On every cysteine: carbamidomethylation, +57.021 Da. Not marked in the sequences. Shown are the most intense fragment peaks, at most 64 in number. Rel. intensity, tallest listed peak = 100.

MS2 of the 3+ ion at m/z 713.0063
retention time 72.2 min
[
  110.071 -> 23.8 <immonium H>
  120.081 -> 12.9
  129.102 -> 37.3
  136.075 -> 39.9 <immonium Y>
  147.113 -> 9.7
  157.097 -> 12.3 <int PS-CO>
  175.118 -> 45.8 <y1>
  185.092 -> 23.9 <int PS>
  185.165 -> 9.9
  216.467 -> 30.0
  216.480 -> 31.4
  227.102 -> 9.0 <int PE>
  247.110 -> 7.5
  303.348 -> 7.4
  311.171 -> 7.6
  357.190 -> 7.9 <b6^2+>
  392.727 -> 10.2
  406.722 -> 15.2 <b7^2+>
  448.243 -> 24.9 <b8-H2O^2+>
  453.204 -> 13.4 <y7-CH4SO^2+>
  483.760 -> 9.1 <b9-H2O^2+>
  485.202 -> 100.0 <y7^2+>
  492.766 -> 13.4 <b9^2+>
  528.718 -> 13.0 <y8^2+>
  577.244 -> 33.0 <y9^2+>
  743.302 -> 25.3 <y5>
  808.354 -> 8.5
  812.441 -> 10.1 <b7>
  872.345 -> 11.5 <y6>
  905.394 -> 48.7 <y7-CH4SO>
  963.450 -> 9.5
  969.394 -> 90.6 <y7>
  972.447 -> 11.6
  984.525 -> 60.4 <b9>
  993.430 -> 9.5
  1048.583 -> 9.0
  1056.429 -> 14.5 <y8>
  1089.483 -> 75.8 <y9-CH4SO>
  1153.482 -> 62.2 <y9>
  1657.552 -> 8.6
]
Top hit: KGHYLNVTAPSPEEM(ox)YER
Posterior probability: 0.90
Mods: oxidation on M15
Calculated monoisotopic mass: 2135.9946 Da
Explained intensity: 78%
Bonds covered: 8 of 17
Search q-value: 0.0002
Order not fixed by the main ion series: K1-N6, T8-A9, E14-E17

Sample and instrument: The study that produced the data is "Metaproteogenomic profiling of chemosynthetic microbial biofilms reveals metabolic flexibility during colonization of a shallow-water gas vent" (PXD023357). Conditions of this sample: organism: microbial mat metagenome (Epsilon- and Gammaproteobacteria); material: filamentous microbial biofilm; setting: shallow-water marine gas vent, about 3 m depth; extract: total protein, Laemmli buffer and urea, in-gel trypsin digest; method: label-free nanoLC-MS/MS, C18, Q Exactive HF, data-dependent acquisition. Proteins were cut into peptides with trypsin.